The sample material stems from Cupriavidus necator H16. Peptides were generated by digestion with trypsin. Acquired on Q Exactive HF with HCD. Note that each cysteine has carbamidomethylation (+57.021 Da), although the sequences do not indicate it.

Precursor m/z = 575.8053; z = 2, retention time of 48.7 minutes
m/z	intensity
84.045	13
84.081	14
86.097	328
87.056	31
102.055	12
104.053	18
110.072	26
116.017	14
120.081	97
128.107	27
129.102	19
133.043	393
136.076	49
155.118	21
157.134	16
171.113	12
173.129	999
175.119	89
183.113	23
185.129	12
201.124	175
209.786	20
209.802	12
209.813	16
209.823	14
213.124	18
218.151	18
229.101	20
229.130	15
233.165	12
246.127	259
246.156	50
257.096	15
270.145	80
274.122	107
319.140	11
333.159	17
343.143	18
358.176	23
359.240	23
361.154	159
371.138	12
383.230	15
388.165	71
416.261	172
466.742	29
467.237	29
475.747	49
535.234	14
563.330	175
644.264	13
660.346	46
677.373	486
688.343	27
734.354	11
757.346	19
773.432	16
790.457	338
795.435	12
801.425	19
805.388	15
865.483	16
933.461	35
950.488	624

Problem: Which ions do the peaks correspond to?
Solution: 175.119 y1 +R | 246.156 y2 +A | 359.240 y3 +L | 416.261 y4 +G | 563.330 y5 +F | 677.373 y6 +N | 790.457 y7 +L | 950.488 y8 +C | 475.747 y8^2 | 201.124 b2 +SI | 361.154 b3 +C | 229.130 y2-NH3 | 660.346 y6-NH3 | 773.432 y7-NH3 | 933.461 y8-NH3 | 467.237 y8-NH3^2 | 183.113 b2-H2O | 343.143 b3-H2O | 173.129 a2 | 333.159 a3 | 157.134 LA-CO internal | 171.113 GL internal | 185.129 LA internal | 246.127 IC-CO internal | 274.122 IC internal | 319.140 NFG internal | 388.165 CLN internal | 535.234 CLNF internal | 86.097 imm L/I | 87.056 imm N | 120.081 imm F | 133.043 imm C(cam)

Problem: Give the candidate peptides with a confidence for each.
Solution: SICLNFGLAR - 0.99